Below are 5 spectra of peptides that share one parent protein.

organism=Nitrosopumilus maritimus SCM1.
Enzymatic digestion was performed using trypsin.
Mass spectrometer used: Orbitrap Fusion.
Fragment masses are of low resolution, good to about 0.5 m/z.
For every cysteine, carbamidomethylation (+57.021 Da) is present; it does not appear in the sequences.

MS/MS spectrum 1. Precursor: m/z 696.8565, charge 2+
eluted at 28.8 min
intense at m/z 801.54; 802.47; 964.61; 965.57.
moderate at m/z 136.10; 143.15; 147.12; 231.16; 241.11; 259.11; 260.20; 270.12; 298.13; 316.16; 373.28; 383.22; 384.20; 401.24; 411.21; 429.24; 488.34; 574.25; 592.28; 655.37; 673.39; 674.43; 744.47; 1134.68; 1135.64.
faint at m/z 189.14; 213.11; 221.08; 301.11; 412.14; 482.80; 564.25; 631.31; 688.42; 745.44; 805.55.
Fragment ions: y1 at 147.12, y2 at 260.20, y3 at 373.28, y4 at 488.34, y6 at 673.39, y7 at 744.47, y8 at 801.54, y9 at 964.61, y9(2+) at 482.80, y11 at 1134.68, b2 at 259.11, b3 at 316.16, b4 at 429.24, b5 at 592.28, y6-H2O at 655.37, b2-H2O at 241.11, b3-H2O at 298.13, b4-H2O at 411.21, b5-H2O at 574.25, b6-H2O at 631.31, a2 at 231.16, a5 at 564.25, a4 or y8(2+) at 401.24, imm(Y) at 136.10, b4-H2O M+1 at 412.14, y6 M+1 at 674.43, y7 M+1 at 745.44, y8 M+1 at 802.47, y9 M+1 at 965.57, y11 M+1 at 1135.64
Candidate sequences:
1. EEGLYGAGQDLLK, 99%

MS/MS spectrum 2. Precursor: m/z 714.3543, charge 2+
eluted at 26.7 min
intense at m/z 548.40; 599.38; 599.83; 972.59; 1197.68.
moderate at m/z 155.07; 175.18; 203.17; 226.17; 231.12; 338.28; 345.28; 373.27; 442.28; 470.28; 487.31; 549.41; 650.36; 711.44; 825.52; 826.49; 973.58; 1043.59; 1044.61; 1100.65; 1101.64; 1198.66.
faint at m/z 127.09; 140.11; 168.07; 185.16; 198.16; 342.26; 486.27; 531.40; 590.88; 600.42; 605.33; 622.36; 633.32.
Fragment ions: y1 at 175.18, y2 at 338.28, y4 at 548.40, y5 at 711.44, y6 at 825.52, y7 at 972.59, y8 at 1043.59, y9 at 1100.65, y10 at 1197.68, y10(2+) at 599.38, b2 at 231.12, y4-NH3 at 531.40, a2 at 203.17, y4 M+1 at 549.41, y6 M+1 at 826.49, y7 M+1 at 973.58, y8 M+1 at 1044.61, y9 M+1 at 1101.64, y10 M+1 at 1198.66
Candidate sequences:
1. TEPGAFNYPIYR, 99%

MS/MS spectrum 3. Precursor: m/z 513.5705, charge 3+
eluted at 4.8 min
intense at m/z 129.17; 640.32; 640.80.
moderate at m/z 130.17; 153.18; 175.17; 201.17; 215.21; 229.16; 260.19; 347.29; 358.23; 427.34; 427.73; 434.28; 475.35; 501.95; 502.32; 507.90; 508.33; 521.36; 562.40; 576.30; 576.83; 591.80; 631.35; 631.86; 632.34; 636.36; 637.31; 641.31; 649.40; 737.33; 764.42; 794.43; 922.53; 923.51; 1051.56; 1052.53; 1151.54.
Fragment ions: y4 at 475.35, y5 at 562.40, y6 at 649.40, y7 at 764.42, y9 at 922.53, y10 at 1051.56, y11(2+) at 591.80, y12(2+) at 640.32, y12(3+) at 427.34, b2 at 260.19, y1-H2O at 129.17, y6-H2O or y12-H2O(2+) at 631.35, precursor-H2O(3+) at 507.90, y10 M+1 at 1052.53
Candidate sequences:
1. MKPMEGTDSSGDRK, 99%

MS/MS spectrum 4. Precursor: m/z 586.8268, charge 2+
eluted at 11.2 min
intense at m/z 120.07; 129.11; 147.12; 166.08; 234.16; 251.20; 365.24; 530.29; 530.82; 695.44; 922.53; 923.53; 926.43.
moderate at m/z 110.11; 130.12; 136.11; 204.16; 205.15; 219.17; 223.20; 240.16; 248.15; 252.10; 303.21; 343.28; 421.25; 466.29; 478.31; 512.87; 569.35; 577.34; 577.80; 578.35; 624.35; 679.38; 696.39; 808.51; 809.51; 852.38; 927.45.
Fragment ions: y1 at 147.12, y2 at 204.16, y3 at 303.21, y4 at 466.29, y6 at 624.35, y7 at 695.44, y8 at 808.51, y9 at 922.53, y10(2+) at 530.29, b2 at 251.20, b3 at 365.24, b4 at 478.31, y1-H2O at 129.11, b8-H2O at 852.38, a2 at 223.20, a7 at 679.38, precursor-H2O(2+) at 577.80, imm(H) at 110.11, imm(Y) at 136.11, y7 M+1 at 696.39, y8 M+1 at 809.51, y9 M+1 at 923.53
Candidate sequences:
1. LHNIAGTYVGK, 99%

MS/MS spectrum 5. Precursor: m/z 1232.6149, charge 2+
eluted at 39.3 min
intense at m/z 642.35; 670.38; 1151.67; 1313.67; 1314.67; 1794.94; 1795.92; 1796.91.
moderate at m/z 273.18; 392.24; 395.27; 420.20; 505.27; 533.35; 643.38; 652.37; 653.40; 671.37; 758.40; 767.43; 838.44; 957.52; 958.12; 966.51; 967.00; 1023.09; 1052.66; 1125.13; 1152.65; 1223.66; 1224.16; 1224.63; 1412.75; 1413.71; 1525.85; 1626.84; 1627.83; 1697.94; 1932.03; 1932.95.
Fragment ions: y3 at 395.27, y6 at 758.40, y11 at 1313.67, y12 at 1412.75, y13 at 1525.85, y14 at 1626.84, y15 at 1697.94, y16 at 1794.94, y17 at 1932.03, y17(2+) at 966.51, y18(2+) at 1023.09, y20(2+) at 1125.13, b3 at 273.18, b4 at 420.20, b5 at 533.35, b6 at 670.38, b7 at 767.43, b8 at 838.44, b10 at 1052.66, b11 at 1151.67, y17-H2O(2+) at 957.52, b6-H2O at 652.37, a4 at 392.24, a5 at 505.27, a6 at 642.35, precursor-H2O(2+) at 1223.66, b6 M+1 at 671.37, b11 M+1 at 1152.65, y11 M+1 at 1314.67, y12 M+1 at 1413.71, y14 M+1 at 1627.83, y16 M+1 at 1795.92, y17 M+1 at 1932.95
Candidate sequences:
1. SQGFIHPATLVPSELEYAEGYR, 99%

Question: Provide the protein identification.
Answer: Fructose-1,6-bisphosphate aldolase/phosphatase (fbp, A9A3J9).

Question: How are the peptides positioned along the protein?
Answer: EEGLYGAGQDLLK (87-99), TEPGAFNYPIYR (134-145), LHNIAGTYVGK (221-231), SQGFIHPATLVPSELEYAEGYR (330-351), MKPMEGTDSSGDRK (361-374).

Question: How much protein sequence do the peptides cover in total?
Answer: 72 of 381 residues; coverage 19%.